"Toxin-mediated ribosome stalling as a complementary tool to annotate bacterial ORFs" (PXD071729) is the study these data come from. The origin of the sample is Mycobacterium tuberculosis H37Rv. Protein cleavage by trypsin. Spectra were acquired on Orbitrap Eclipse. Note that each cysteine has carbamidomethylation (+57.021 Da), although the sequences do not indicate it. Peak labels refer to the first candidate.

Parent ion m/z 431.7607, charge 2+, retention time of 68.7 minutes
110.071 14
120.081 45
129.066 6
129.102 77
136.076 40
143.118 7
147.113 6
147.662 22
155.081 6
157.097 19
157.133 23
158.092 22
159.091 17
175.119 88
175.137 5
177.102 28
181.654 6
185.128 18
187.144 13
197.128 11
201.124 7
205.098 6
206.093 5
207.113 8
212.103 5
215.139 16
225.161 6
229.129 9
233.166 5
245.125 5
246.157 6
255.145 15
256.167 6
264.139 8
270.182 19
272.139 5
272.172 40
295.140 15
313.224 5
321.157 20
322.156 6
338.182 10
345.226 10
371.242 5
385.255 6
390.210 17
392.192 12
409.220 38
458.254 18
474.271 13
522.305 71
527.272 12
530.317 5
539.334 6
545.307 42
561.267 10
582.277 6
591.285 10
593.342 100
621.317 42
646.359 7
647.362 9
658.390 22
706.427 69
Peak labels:
175.12	y(1)
338.18	y(2)
409.22	y(3)
522.31	y(4)
593.34	y(5)
706.43	y(6)
157.10	b(2)
270.18	b(3)
158.09	y(1)-NH3
321.16	y(2)-NH3
392.19	y(3)-NH3
129.10	a(2)
157.13	internal LA-CO
185.13	internal LA
256.17	internal AIA
136.08	immonium Y
Likeliest peptide: GVLAIAYR
How sure: 0.99
Not ruled out: none in contention
Molecular formula: C40H67N11O10
Backbone bonds with an ion: 6 of 7
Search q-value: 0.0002
From protein: Conserved protein (Rv1025, P96375)
Position in protein: 12-19
Protein's organism: Mycobacterium tuberculosis
Probable second peptide in the scan: GFLAEVAR [z=2] - b(2) 205.10, y(2) 246.16, y(3) 345.23, y(4) 474.27, y(5) 545.31, y(6) 658.39